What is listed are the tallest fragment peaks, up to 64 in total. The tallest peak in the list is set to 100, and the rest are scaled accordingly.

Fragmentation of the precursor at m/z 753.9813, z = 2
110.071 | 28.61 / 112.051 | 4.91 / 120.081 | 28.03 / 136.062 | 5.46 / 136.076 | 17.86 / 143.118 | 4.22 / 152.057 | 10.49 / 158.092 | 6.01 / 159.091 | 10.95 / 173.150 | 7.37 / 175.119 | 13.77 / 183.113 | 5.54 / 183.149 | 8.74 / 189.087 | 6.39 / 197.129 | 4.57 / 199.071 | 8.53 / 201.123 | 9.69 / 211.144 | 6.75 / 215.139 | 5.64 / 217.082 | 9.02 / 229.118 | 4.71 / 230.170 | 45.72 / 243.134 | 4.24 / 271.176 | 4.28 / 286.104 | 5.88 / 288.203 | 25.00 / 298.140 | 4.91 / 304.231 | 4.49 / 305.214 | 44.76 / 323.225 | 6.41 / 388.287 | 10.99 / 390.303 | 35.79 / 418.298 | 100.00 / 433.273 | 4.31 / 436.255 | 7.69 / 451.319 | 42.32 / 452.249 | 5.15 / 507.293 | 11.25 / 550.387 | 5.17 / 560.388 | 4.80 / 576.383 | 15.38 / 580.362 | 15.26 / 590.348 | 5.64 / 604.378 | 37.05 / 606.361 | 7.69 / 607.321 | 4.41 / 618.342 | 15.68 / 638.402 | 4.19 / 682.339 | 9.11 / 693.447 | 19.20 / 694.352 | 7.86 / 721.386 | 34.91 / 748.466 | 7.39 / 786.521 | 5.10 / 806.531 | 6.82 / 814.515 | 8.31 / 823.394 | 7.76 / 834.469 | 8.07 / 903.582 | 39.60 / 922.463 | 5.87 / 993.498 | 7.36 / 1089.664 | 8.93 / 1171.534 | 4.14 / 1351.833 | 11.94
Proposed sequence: [TMTpro]-LWPLIEK[TMTpro] (prob. 80%); or [TMTpro]-LWPLLEK[TMTpro] (prob. 15%)
The I/L forms fit the peaks equally well.
Annotated peaks for the leading candidate:
  159.091 imm(W)
  305.214 whole tag
  390.303 a1
  418.298 b1
  451.319 y1
  576.383 a2
  580.362 y2
  604.378 b2
  693.447 y3
  786.521 a4
  806.531 y4
  814.515 b4
  903.582 y5
  1089.664 y6

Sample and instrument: Taxonomy: Homo sapiens. Digestion enzyme: trypsin. Run on Orbitrap Exploris 480, fragmented with HCD.